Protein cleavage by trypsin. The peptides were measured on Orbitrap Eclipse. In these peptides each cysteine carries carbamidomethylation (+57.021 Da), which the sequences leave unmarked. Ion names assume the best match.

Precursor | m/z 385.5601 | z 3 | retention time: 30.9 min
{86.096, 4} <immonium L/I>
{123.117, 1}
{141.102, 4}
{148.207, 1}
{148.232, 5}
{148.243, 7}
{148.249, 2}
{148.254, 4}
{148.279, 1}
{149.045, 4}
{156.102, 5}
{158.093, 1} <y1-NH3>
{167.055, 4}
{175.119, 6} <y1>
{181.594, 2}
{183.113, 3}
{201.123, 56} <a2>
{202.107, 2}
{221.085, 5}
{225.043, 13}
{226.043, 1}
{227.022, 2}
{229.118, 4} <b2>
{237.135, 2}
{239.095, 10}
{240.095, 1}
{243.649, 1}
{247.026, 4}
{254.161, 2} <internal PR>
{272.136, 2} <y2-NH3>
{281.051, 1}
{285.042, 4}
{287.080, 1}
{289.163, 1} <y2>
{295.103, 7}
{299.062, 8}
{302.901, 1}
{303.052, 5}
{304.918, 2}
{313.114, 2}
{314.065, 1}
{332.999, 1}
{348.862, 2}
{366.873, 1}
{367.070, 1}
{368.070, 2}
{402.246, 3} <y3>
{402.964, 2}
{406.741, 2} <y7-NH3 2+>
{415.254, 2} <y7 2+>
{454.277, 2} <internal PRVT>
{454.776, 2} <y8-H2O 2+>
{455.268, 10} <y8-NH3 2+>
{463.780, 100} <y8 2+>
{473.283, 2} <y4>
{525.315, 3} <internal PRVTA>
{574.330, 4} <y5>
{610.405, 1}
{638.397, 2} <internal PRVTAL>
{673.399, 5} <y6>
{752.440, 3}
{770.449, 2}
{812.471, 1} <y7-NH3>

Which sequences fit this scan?
1) DIPRVTALNR - near certain, 99%

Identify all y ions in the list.
y1, y2, y3, y4, y5, y6, y7 and y8.

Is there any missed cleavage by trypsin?
1 altogether: after R4.

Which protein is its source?
Desmocollin-3 (DSC3, Q14574), residues 446 to 455.

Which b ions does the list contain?
b2.